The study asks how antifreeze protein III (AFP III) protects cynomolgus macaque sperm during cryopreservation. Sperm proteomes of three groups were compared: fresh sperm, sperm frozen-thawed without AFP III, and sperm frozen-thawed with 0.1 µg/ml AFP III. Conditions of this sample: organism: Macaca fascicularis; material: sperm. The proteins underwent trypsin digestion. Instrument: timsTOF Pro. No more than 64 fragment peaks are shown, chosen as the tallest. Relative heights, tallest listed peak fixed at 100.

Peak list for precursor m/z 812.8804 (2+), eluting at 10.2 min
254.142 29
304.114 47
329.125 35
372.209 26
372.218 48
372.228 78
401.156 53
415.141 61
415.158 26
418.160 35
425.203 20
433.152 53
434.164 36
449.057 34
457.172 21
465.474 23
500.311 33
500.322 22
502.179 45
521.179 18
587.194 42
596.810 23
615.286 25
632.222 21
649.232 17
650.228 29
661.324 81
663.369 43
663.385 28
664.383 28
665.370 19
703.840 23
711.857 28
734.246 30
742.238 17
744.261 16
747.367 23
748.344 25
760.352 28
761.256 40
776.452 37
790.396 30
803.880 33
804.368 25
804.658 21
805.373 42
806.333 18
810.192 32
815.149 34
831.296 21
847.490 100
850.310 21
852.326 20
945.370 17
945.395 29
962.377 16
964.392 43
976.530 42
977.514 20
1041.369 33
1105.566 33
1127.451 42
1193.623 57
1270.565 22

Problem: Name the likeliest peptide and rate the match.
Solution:
#1 SDTESEEALYKPGAK (confidence 0.99)

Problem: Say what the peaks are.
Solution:
ion	m/z
b3	304.114
y4	372.228
b4-H2O	415.141
b4	433.152
y5	500.322
b5-H2O	502.179
y11^2	596.810
b6	649.232
y12^2	661.324
y6	663.385
y13^2	711.857
y14-H2O^2	760.352
y7	776.452
precursor-H2O^2	803.880
precursor-NH3^2	804.368
b8-H2O	831.296
y8	847.490
b9	962.377
y9	976.530
y10	1105.566

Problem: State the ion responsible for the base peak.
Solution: m/z 847.490 is y8: the last 8 residues (ALYKPGAK), charge 1+.

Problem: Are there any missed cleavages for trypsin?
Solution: It has none.

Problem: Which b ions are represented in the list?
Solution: b3, b4, b6 and b9.